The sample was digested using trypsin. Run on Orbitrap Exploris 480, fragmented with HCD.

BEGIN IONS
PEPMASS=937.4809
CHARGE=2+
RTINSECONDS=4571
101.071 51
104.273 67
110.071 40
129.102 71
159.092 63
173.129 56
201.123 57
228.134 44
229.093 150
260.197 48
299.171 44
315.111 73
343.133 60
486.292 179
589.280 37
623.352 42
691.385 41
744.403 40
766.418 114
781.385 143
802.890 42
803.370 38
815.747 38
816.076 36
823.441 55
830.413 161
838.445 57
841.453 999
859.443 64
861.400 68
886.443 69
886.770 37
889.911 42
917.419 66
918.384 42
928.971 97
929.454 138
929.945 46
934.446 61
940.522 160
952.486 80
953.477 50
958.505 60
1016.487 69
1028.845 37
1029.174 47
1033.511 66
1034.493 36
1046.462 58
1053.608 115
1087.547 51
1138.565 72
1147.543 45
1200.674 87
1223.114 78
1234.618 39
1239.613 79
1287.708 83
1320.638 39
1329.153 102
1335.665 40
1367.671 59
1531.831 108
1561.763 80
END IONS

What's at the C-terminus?
Arginine, written R.

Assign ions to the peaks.
841.453,y7
940.522,y8
229.093,b2
1053.608,y9
766.418,y13(2+)
1531.831,y13
928.971,p-NH3(2+)
1200.674,y10
1287.708,y11
1016.487,b9-NH3
1033.511,b9
917.419,b8-NH3
934.446,b8
343.133,b3
823.441,y14(2+)
101.071,immonium Q
691.385,PFSFLV internal
744.403,y6

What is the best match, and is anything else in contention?
#1 NNNPFSFLVPPKESQR - 99%

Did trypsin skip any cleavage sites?
Cleavage was missed after K12, for a total of 1.

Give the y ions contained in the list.
y6, y7, y8, y9, y10, y11, y13 and y14.